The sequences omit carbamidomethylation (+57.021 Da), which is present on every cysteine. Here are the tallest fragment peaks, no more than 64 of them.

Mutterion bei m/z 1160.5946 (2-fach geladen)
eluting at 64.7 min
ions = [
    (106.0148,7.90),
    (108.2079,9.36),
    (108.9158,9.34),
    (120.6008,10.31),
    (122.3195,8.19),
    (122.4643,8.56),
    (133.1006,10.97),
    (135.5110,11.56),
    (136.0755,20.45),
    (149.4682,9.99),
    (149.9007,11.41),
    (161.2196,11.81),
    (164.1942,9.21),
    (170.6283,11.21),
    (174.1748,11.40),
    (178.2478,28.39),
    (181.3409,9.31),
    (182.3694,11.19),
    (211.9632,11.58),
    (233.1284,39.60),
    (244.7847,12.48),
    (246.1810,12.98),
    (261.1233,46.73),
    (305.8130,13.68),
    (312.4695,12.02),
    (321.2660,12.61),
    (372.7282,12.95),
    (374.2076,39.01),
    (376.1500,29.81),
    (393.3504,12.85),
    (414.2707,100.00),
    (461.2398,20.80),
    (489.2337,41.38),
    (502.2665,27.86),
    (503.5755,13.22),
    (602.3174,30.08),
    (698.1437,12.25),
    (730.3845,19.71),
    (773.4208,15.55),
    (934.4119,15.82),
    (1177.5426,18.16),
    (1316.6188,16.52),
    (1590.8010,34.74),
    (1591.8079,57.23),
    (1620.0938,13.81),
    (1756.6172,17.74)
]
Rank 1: IDPYLQPLYDSLEDMIPAVK
ID confidence: 0.90
PTMs: none
Molecular formula: C107H166N22O33S
Calculated mass: 2319.1708 Da
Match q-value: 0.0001
Peak annotations:
mz,ion
414.2707,y4
1591.8079,y14 13C
489.2337,b4
374.2076,int PYL
1590.8010,y14
602.3174,b5
376.1500,int DPY
502.2665,int PYLQ
461.2398,a4
136.0755,imm(Y)
773.4208,y7
246.1810,y2

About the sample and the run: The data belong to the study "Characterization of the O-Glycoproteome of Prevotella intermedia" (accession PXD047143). The sample under study is from Prevotella intermedia ATCC 25611 = DSM 20706. Experimental condition: strain: ATCC 25611. The peptides come from proteins digested with trypsin. The peptides were measured on Orbitrap Fusion Lumos.